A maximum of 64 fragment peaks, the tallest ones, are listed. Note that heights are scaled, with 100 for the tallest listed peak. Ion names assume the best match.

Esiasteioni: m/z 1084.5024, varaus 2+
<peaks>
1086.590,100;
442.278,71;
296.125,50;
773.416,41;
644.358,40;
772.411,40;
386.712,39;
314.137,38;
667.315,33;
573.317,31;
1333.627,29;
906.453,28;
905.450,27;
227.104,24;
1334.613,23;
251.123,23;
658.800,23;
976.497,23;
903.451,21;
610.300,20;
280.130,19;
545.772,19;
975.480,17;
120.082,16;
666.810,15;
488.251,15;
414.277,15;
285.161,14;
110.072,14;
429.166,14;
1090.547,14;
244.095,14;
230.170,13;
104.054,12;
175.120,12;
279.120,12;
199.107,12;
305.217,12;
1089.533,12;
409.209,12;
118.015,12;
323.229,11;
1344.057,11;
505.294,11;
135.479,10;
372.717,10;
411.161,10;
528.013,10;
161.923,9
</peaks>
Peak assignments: y(2) +FN at 280.130; b(1) +(tmtpro)-H at 442.278; b(2) +M at 573.317; b(3) +A at 644.358; b(4) +Q at 772.411; b(5) +M at 903.451; a(1) at 414.277; PES-H2O internal at 296.125; PES internal at 314.137; DPES internal at 429.166; imm(M) at 104.054; imm(H) at 110.072; imm(F) at 120.082; cleaved tag at 305.217
What it could be:
* (tmtpro)-HMAQMANQDPESIMFN, very likely, 90%
Mods: a TMTpro tag on the N-terminus; Elemental formula: C85[13C]7H143N23[15N]2O29S3; Bonds covered: 6 of 15; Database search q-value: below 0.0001; Protein: H(+)/Cl(-) exchange transporter 4 (Clcn4, Q61418); Protein positions: 732-747; Taxon: Mus musculus; Neutral mass: 2166.990 Da; Stretches of unproven order: A6-M14, F15-N16

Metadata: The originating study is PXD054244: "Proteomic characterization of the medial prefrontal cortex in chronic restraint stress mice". Material from Mus musculus was analysed. Experimental condition: material: medial prefrontal cortex. Proteolysis was carried out with trypsin. The experiment used Orbitrap Fusion Lumos as its mass spectrometer.